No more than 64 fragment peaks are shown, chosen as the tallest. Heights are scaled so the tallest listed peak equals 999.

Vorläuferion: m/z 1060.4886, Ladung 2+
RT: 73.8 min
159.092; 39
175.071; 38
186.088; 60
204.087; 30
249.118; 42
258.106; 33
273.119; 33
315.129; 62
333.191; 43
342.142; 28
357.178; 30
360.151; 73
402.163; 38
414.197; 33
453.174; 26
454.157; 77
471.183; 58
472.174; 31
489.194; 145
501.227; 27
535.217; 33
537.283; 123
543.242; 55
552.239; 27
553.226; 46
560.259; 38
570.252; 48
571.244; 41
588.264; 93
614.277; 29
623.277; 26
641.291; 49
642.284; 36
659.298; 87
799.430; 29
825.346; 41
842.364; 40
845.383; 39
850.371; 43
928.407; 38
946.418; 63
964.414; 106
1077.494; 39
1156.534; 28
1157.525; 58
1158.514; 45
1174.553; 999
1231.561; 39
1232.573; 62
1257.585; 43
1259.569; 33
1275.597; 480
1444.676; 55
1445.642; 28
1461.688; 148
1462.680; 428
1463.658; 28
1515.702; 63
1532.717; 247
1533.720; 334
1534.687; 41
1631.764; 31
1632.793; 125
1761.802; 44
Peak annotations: y2 (333.191), y4 (537.283), y8 (964.414), y9 (1077.494), y10 (1174.553), y11 (1275.597), y12 (1461.688), y13 (1532.717), b2 (175.071), b4 (360.151), b5 (489.194), b6 (588.264), b7 (659.298), b8 (845.383), b9 (946.418), y7-17 (850.371), y10-18 (1156.534), y10-17 (1157.525), y11-18 (1257.585), y13-17 (1515.702), b4-18 (342.142), b5-18 (471.183), b6-18 (570.252), b7-18 (641.291), b9-18 (928.407), int(GQ) (186.088), int(QE) (258.106), int(SGQ) (273.119), int(GQE) (315.129), int(QEV) (357.178), int(SGQE) (402.163), int(GQEV) (414.197), imm W (159.092), y13 iso1 (1533.720)
Possible peptides:
1) SSGQEVAWTPID[Dehydrated]NSEGFWK | 0.85
Mods: dehydration on D12
Formula: C96H134N24O31
Explained intensity: 70%
Organism: Sordaria macrospora
Observed mass: 2118.963 Da
Residues whose order the peaks leave open: G3-Q4, D12-E15, G16-F17, W18-K19

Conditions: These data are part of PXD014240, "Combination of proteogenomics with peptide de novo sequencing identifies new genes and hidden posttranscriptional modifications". The sample comes from Sordaria macrospora. Recorded for this sample: strain: R19027 (wild type); genotype: wild type; genome: PRJNA391581; material: mycelium; time: 7 days; medium: BMM liquid medium; method: trypsin digestion, pH 8. Digestion enzyme: trypsin.